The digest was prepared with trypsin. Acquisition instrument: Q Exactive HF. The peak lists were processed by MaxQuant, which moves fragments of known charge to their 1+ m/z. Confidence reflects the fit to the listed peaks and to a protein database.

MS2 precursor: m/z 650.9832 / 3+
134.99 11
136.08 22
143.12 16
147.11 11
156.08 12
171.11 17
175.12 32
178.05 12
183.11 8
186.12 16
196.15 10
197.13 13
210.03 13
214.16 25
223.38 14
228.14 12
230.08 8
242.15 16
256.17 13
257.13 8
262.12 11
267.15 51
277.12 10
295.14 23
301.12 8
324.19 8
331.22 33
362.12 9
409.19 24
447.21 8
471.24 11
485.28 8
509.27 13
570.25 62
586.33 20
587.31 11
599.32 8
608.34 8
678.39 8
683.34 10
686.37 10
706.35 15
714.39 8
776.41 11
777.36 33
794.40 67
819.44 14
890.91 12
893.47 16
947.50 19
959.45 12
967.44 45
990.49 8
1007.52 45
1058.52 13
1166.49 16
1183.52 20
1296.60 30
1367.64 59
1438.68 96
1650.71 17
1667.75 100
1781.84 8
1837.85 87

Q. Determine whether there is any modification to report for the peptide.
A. No modification to report.

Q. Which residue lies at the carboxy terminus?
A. R = arginine.

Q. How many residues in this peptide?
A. Number of residues: 17.

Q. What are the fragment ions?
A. 175.12 [y1], 331.22 [y2], 967.44 [y7], 1183.52 [y9], 1296.60 [y10], 1367.64 [y11], 1438.68 [y12], 777.36 [y13^2], 1667.75 [y14], 890.91 [y15^2], 1837.85 [y16], 171.11 [b2], 1166.49 [y9-NH3], 1650.71 [y14-NH3], 143.12 [a2], 228.14 [internal LN], 230.08 [internal ND], 256.17 [internal AAI], 262.12 [internal FN], 277.12 [internal EF], 301.12 [internal NDA]

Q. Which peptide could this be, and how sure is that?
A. LGLNDAAITDEFNMDRR (prob. 99%)

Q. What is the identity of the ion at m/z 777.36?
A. m/z 777.36 is identified as y13^2, representing the last 13 residues (DAAITDEFNMDRR), charge 2+.

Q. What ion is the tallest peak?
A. The ion at m/z 1667.75 is y14, corresponding to the last 14 residues (NDAAITDEFNMDRR), charge 1+.